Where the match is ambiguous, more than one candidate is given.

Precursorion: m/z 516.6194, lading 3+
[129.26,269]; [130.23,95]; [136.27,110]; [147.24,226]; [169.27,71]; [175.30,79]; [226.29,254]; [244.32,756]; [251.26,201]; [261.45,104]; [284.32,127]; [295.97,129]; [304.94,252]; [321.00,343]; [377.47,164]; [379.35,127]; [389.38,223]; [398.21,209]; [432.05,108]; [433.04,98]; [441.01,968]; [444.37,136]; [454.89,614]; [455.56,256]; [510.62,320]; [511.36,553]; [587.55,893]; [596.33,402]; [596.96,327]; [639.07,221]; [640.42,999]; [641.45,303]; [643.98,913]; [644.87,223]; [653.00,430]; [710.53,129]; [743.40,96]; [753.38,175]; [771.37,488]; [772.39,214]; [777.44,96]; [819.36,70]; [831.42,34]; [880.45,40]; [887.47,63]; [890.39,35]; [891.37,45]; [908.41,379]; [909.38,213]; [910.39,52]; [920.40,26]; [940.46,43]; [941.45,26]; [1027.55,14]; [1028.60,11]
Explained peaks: y1 +K at 147.24; y2 +P at 244.32; y4 +SL at 444.37; y6 +PV at 640.42; y6^2 at 321.00; y7 +H at 777.44; y7^2 at 389.38; y8 +Y at 940.46; y9 +S at 1027.55; b4^2 at 261.45; b5^2 +S at 304.94; b6 +Y at 771.37; b7 +H at 908.41; b7^2 at 454.89; b10^2 +PVS at 596.33; b10^3 at 398.21; b11^2 +L at 653.00; b6-18 at 753.38; b7-18 at 890.39; b7-17 at 891.37; b10-18^2 at 587.55; b11-18^2 at 643.98; a7 at 880.45; parent-18^3 at 510.62; y6 isotope at 641.45; b6 isotope at 772.39; b7 isotope at 909.38; y8 isotope at 941.45; y9 isotope at 1028.60
Hits:
#1 RLNHSYHPVSLPK: 0.99
Chemical formula: C70H110N22O18
Theoretical neutral mass: 1546.8368 Da
Precursor error: -0.3 ppm
Share of listed intensity explained: 65%
Backbone bonds with an ion: 8 of 12
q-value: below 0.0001
Protein match: Ubiquitin carboxyl-terminal hydrolase CYLD (Cyld, Q80TQ2)
Protein positions: 826-838

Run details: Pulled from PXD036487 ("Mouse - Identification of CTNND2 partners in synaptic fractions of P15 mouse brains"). Source organism: Mus musculus. Conditions of this sample: strain: Swiss; material: brain synaptic membrane fraction; time: postnatal day 15. The protein sample was treated with trypsin for digestion. Instrument: Orbitrap Fusion; fragmentation: HCD. The fragment scans are low resolution (about ±0.5 m/z).